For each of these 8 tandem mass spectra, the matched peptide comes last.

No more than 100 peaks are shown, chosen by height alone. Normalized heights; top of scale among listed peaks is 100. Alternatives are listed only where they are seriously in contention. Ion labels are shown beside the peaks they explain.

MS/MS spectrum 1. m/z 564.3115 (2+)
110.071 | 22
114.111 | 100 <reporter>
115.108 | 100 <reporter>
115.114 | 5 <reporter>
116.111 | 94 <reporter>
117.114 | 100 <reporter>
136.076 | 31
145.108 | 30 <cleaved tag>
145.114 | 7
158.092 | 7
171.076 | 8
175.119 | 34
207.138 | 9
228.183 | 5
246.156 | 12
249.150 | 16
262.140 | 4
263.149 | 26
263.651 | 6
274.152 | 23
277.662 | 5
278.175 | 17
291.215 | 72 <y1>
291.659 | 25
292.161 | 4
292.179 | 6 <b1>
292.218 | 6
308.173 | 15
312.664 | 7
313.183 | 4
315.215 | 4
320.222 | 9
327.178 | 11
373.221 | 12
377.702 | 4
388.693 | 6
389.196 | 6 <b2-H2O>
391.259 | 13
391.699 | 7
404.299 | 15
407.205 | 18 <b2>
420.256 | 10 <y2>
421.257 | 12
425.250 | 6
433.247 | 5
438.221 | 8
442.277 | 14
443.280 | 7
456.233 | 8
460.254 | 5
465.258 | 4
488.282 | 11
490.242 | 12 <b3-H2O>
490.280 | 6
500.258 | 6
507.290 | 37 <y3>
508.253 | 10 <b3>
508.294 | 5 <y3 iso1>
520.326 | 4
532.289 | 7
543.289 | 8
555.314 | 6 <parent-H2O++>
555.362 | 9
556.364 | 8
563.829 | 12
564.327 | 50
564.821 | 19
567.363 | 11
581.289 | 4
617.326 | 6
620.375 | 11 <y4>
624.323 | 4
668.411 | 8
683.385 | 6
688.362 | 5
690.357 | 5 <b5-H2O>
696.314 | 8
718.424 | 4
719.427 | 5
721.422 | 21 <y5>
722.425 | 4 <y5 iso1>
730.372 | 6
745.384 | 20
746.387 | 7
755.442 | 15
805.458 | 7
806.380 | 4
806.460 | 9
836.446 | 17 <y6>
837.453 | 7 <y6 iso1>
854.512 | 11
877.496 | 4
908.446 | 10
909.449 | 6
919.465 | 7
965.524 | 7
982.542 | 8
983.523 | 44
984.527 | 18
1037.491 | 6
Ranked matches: {"(+144.10)-FDTISEK(+144.10)": 0.99}
Molecular formula: C45[13C]6H82N10[15N]2O16
Monoisotopic mass: 1126.6114 Da
Bonds covered: 6 of 6
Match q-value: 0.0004

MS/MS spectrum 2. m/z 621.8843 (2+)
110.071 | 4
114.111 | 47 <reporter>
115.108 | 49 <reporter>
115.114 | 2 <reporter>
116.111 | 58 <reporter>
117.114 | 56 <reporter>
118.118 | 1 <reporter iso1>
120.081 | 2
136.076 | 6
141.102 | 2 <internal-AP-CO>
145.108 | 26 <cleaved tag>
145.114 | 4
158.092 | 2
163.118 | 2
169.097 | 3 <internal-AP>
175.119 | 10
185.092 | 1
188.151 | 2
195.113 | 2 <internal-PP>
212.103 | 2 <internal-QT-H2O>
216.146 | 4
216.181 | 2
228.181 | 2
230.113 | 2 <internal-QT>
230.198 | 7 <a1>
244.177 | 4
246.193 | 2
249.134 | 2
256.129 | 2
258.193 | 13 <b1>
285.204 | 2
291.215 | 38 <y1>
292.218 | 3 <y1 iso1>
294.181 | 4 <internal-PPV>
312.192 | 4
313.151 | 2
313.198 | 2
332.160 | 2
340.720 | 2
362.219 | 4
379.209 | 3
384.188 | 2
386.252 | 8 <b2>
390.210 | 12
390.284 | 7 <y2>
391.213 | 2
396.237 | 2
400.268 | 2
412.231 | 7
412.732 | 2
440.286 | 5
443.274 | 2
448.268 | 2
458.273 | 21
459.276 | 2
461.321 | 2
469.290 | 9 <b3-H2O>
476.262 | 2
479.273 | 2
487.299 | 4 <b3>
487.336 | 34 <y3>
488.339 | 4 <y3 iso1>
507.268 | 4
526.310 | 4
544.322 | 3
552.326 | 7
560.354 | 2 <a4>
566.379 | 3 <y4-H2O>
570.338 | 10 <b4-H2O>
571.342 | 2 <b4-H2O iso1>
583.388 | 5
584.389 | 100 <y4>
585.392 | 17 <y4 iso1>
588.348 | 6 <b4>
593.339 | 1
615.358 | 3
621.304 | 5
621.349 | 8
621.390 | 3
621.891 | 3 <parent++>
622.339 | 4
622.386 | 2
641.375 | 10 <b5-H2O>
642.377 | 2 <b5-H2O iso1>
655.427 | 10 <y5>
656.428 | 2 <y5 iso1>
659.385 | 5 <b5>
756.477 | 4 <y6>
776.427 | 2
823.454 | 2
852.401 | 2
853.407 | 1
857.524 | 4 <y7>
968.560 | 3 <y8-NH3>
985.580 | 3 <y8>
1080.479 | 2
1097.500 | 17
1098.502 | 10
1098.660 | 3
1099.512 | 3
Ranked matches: {"(+144.10)-IQTTAPPVK(+144.10)": 0.99}
Molecular formula: C51[13C]6H99N13[15N]2O15
Monoisotopic mass: 1241.7587 Da
Bonds covered: 8 of 8
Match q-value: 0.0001

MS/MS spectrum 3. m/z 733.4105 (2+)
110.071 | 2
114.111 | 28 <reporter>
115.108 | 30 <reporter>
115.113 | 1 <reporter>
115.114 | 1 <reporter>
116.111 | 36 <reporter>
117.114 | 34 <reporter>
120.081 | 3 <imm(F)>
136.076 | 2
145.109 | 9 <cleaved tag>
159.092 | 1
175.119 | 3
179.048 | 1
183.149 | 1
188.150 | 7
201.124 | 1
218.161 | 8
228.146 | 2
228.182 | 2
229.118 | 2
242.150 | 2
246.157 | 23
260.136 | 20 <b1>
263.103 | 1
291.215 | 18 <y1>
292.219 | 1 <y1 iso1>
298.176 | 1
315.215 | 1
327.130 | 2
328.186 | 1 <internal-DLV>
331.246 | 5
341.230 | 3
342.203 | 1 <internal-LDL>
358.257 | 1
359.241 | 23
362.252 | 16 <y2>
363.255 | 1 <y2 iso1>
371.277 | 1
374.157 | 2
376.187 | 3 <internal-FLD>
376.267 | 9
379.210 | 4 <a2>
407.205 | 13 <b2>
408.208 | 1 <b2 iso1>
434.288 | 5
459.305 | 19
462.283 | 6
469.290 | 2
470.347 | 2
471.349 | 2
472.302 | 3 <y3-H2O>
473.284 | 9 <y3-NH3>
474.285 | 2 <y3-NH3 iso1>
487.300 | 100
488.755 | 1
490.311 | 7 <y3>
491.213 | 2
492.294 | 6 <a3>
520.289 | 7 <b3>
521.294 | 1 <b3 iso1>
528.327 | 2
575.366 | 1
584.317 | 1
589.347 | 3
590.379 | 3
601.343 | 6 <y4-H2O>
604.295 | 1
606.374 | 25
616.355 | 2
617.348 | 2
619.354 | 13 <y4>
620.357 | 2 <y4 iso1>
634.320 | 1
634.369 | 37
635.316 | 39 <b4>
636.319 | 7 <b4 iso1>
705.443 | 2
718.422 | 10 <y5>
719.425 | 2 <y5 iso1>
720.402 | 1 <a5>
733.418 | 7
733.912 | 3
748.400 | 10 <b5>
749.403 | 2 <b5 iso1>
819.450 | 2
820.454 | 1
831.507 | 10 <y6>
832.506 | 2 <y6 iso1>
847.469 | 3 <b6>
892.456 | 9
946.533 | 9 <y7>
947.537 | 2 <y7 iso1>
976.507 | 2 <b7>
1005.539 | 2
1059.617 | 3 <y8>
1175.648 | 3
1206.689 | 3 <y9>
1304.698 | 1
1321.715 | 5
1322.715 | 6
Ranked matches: {"(+144.10)-DFLDLVEQAK(+144.10)": 0.99}
Molecular formula: C61[13C]6H108N14[15N]2O20
Monoisotopic mass: 1464.8068 Da
Bonds covered: 9 of 9
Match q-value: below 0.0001

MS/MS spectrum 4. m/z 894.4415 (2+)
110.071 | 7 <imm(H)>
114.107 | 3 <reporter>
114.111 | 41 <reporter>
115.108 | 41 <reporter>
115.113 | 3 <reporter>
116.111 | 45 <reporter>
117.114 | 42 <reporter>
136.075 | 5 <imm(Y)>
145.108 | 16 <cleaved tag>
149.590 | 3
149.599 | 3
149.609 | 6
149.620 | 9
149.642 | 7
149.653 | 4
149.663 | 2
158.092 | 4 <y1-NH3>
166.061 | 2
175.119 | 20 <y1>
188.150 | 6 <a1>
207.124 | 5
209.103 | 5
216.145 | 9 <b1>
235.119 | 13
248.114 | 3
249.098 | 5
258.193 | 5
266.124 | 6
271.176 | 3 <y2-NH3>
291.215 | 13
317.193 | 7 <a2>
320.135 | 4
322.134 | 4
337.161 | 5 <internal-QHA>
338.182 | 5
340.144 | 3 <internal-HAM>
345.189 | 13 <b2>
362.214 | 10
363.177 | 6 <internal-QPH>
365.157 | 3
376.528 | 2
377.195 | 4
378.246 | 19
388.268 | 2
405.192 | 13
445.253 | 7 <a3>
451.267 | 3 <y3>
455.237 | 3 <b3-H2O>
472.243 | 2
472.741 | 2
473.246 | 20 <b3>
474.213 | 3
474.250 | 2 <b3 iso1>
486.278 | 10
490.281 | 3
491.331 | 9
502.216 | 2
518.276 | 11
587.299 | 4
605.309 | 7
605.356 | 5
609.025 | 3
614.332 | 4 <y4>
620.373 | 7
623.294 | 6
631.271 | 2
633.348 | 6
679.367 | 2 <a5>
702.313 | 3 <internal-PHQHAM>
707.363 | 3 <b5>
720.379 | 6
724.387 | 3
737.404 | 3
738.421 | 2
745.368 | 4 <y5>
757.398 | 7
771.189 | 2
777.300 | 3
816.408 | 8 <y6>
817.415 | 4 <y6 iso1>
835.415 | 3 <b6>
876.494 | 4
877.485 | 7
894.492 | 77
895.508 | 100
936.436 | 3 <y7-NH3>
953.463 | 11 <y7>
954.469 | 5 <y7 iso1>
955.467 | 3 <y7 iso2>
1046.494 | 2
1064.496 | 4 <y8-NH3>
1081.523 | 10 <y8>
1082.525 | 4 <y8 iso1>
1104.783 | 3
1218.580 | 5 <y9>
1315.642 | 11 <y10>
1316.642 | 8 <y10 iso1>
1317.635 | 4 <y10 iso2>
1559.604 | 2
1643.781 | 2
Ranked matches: {"(+144.10)-AEQPHQHAMYYLR": 0.99}
Molecular formula: C77[13C]3H118N23[15N]O21S
Monoisotopic mass: 1786.8695 Da
Bonds covered: 11 of 12
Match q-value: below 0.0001

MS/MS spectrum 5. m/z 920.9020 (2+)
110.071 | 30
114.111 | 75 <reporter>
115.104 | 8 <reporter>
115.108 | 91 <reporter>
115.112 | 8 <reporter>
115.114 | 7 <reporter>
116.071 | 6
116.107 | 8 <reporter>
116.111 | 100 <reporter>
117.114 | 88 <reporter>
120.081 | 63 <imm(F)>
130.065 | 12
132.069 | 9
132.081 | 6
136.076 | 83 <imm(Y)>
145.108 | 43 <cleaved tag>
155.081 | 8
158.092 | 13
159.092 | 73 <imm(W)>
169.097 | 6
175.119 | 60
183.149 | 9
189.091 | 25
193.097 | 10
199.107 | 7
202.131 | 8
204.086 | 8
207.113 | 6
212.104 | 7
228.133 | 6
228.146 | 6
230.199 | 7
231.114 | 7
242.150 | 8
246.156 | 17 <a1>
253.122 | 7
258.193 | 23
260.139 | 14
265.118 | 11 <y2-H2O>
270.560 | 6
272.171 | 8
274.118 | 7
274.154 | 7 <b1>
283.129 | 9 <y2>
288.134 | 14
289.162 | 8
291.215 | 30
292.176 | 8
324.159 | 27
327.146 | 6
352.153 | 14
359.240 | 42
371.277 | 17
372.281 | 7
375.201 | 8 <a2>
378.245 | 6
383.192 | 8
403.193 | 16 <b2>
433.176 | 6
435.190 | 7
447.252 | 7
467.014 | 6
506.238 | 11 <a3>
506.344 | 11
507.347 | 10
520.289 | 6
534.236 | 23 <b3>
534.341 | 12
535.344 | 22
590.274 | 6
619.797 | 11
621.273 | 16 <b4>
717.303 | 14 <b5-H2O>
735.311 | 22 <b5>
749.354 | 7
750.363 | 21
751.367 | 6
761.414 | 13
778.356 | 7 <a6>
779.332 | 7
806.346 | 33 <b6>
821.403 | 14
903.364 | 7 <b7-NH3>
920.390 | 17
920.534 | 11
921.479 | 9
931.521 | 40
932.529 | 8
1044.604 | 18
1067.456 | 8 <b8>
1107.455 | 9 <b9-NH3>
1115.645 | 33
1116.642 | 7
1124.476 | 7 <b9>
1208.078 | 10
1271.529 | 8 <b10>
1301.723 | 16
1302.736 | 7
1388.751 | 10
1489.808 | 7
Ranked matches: {"(+144.10)-EEMSNANFGFTWYT": 0.99}
Molecular formula: C81[13C]3H113N18[15N]O26S
Monoisotopic mass: 1839.7896 Da
Bonds covered: 10 of 13
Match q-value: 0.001

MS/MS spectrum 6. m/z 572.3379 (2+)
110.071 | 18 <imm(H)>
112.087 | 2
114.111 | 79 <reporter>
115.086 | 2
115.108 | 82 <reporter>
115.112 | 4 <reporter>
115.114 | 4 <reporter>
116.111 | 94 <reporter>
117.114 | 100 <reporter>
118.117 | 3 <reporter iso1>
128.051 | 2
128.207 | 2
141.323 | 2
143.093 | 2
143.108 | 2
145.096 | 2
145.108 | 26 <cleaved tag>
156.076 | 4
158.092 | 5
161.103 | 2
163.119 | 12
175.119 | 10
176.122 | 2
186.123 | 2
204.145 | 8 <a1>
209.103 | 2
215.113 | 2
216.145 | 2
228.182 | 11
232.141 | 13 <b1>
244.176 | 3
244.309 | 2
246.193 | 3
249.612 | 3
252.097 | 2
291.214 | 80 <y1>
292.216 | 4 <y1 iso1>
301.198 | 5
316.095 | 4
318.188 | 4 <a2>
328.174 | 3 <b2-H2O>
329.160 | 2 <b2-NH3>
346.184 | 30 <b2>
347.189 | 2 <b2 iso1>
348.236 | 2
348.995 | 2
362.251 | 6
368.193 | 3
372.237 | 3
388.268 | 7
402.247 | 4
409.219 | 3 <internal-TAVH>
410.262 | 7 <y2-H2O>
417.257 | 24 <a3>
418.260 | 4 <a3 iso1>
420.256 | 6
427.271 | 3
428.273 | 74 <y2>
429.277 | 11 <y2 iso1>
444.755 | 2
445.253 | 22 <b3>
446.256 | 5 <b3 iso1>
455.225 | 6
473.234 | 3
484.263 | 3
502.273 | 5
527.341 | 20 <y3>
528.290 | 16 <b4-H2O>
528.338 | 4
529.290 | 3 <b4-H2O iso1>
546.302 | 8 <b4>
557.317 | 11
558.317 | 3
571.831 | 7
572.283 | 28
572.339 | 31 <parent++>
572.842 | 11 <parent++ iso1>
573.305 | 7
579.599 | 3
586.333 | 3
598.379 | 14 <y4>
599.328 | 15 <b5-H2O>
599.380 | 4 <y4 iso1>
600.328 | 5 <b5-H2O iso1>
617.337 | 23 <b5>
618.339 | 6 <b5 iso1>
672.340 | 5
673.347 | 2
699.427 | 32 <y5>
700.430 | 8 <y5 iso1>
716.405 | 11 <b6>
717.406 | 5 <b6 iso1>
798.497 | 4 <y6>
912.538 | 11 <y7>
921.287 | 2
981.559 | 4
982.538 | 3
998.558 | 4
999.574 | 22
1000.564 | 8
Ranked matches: {"(+144.10)-SNVTAVHK(+144.10)": 0.99}
Molecular formula: C44[13C]6H86N14[15N]2O14
Monoisotopic mass: 1142.6651 Da
Bonds covered: 7 of 7
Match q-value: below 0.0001

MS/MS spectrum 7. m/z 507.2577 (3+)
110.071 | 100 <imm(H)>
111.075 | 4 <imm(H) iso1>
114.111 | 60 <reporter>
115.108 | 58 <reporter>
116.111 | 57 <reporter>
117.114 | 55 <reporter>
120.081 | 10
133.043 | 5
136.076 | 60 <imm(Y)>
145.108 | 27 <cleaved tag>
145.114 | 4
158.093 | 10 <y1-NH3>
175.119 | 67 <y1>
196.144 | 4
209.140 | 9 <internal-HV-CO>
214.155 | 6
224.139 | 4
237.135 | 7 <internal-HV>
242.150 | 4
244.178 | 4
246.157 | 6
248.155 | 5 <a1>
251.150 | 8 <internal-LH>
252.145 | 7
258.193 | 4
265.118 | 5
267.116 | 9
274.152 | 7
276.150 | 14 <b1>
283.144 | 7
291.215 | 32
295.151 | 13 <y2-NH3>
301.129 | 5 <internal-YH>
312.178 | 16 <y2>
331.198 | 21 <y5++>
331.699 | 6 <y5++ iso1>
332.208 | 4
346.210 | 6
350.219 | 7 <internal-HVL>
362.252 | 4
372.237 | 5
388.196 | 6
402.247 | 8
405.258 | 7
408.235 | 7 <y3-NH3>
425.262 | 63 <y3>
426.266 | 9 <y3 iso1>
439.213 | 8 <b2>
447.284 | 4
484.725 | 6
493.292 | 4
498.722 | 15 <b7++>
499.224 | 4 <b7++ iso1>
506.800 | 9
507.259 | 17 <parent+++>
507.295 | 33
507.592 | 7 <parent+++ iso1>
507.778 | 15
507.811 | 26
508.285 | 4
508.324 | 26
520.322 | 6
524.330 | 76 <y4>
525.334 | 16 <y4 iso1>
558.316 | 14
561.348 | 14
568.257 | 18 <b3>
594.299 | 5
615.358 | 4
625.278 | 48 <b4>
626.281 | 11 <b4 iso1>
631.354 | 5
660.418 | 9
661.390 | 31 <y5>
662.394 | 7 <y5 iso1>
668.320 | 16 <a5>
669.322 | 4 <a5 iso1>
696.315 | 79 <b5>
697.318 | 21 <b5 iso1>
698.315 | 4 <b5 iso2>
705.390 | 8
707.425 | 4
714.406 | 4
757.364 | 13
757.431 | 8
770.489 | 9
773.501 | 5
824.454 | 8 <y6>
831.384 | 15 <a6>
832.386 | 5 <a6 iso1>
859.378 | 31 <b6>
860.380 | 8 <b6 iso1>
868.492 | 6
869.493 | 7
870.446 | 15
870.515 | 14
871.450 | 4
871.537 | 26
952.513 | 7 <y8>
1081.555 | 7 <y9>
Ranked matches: {"(+144.10)-MYEGAYHVLHR": 0.99}
Molecular formula: C66[13C]3H102N19[15N]O17S
Monoisotopic mass: 1518.7524 Da
Bonds covered: 10 of 10
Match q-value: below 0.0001

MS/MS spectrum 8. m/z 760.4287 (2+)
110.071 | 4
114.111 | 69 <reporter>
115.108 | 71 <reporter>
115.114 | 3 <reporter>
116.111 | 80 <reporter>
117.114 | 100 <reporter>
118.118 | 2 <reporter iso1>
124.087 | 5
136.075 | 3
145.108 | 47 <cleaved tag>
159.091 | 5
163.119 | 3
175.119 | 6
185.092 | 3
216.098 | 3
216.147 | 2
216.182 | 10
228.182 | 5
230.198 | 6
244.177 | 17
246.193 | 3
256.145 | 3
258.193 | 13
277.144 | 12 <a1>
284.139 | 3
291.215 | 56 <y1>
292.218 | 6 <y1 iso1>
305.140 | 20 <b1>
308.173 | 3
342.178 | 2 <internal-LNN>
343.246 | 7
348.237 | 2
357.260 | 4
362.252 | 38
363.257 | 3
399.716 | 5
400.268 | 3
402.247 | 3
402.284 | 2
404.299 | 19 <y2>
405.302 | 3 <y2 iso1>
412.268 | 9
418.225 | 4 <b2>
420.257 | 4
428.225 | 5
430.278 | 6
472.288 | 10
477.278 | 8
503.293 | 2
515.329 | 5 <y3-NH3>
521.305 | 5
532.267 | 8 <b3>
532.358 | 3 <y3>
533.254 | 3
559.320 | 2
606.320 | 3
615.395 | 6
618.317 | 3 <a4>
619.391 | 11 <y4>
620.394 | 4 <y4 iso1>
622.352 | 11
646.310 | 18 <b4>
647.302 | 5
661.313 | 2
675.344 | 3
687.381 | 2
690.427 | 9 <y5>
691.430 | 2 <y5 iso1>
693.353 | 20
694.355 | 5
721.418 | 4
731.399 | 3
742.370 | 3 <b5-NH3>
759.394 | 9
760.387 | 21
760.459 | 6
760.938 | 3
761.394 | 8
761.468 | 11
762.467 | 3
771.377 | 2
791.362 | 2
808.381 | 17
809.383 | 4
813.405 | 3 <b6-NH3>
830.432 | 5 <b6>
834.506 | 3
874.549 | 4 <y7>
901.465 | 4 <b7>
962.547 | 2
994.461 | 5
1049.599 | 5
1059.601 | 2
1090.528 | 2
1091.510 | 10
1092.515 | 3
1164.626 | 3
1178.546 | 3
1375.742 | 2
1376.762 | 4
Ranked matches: {"(+144.10)-C(+57.02)LNNLAASQLK(+144.10)": 0.99}
Molecular formula: C59[13C]6H114N18[15N]2O19S
Monoisotopic mass: 1518.8432 Da
Bonds covered: 9 of 10
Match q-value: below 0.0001

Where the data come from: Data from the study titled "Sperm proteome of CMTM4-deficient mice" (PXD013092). Taxon: Mus musculus. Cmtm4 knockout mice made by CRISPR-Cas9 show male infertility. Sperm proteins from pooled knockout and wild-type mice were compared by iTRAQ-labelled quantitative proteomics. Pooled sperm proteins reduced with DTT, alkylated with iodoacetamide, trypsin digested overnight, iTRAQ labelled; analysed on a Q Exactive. Experimental condition: material: sperm; itraq mix: Cmtm4 knockout and wild type. Enzyme: trypsin. The measurements were made on Q Exactive.